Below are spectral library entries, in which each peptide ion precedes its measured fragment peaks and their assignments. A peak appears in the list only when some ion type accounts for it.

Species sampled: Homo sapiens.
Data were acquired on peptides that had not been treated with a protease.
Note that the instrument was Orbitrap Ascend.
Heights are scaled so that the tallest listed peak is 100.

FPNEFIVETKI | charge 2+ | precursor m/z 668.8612
1189.638 → 100 "y10"
1092.594 → 39 "y9"
976.475 → 17 "b8"
849.509 → 21 "y7"
847.434 → 14 "b7"
601.297 → 12 "internal-PNEFI"
589.358 → 16 "y5"
490.288 → 11 "y4"
488.214 → 24 "b4"
361.244 → 21 "y3"
341.145 → 11 "internal-PNE"
260.197 → 21 "y2"
245.129 → 30 "b2"
217.134 → 47 "a2"
120.081 → 53 "immonium F"
Confidence in the match: firm, 99%

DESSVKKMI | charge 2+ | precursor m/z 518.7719
1036.532 → 100 "p"
921.506 → 9 "y8"
905.444 → 12 "b8"
903.498 → 6 "y8-H2O"
887.433 → 5 "b8-H2O"
792.464 → 25 "y7"
774.400 → 7 "b7"
618.400 → 3 "y5"
509.768 → 6 "p-H2O++"
391.238 → 5 "y3"
332.110 → 3 "b3"
263.142 → 6 "y2"
245.077 → 14 "b2"
217.082 → 21 "a2"
Confidence in the match: firm, 99%

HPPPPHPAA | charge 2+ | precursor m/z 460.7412
920.472 → 24 "p"
813.415 → 6 "b8-H2O"
783.417 → 100 "y8"
686.363 → 53 "y7"
663.338 → 35 "b6"
645.326 → 19 "b6-H2O"
589.309 → 30 "y6"
526.278 → 31 "b5"
498.283 → 2 "a5"
492.256 → 6 "y5"
429.224 → 18 "b4"
416.219 → 2 "b8++"
401.230 → 3 "a4"
395.205 → 2 "y4"
323.168 → 2 "b6-H2O++"
314.161 → 14 "b3-H2O"
263.643 → 2 "b5++"
258.145 → 42 "y3"
235.119 → 41 "b2"
207.124 → 2 "a2"
169.097 → 10 "internal-PA"
161.093 → 2 "y2"
141.102 → 8 "internal-PA-CO"
110.071 → 31 "immonium H"
Confidence in the match: firm, 99%

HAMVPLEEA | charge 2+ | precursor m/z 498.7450
778.392 → 57 "b7"
750.394 → 87 "a7"
649.349 → 48 "b6"
631.334 → 14 "b6-H2O"
621.354 → 5 "a6"
536.266 → 12 "b5"
439.213 → 100 "b4"
340.186 → 10 "internal-PLE"
340.144 → 18 "b3"
322.133 → 11 "b3-H2O"
259.092 → 11 "internal-EE"
241.082 → 14 "internal-EE-H2O"
209.103 → 15 "b2"
201.087 → 54 "y2-H2O"
110.070 → 13 "immonium H"
Confidence in the match: firm, 99%